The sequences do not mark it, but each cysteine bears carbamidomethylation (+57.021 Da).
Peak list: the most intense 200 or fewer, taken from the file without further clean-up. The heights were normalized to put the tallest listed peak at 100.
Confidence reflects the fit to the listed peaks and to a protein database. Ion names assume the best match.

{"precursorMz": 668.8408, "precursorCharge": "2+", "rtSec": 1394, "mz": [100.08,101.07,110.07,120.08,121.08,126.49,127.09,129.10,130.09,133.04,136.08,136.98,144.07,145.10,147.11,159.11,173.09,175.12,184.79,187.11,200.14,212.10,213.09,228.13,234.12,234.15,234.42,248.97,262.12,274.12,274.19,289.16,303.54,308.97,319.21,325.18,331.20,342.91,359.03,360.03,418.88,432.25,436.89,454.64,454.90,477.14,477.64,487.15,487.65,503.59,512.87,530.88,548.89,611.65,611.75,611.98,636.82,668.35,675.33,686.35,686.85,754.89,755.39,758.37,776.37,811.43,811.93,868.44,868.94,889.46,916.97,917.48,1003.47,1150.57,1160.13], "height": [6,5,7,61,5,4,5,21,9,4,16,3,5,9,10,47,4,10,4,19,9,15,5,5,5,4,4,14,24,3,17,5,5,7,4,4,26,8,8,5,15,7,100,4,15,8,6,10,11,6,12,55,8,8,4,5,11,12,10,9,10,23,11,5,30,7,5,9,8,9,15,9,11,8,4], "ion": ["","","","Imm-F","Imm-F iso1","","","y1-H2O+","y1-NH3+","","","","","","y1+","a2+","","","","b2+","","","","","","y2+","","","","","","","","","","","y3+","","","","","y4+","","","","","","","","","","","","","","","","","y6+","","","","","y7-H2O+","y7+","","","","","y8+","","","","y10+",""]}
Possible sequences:
#1 SVFNITENTPSK | very high
Modified residues: none | Chemical formula: C58H93N15O21 | Theoretical neutral mass: 1335.6670 Da | Error: +0.0 ppm | Bonds covered: 8 of 11 | Protein: fructose-bisphosphate aldolase (H312_01178, A0A059F2B3) | Position in protein: 143-154 | Organism: Anncaliia algerae | Neutral mass: 1335.667 Da

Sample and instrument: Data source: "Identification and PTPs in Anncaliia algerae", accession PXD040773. The sample was obtained from Anncaliia algerae. The sample: material: purified polar tubes from germinated spores; extract: 2.5% SDS extract. Digestion was done with trypsin. The instrument in this experiment was Q Exactive HF; ions were fragmented by HCD.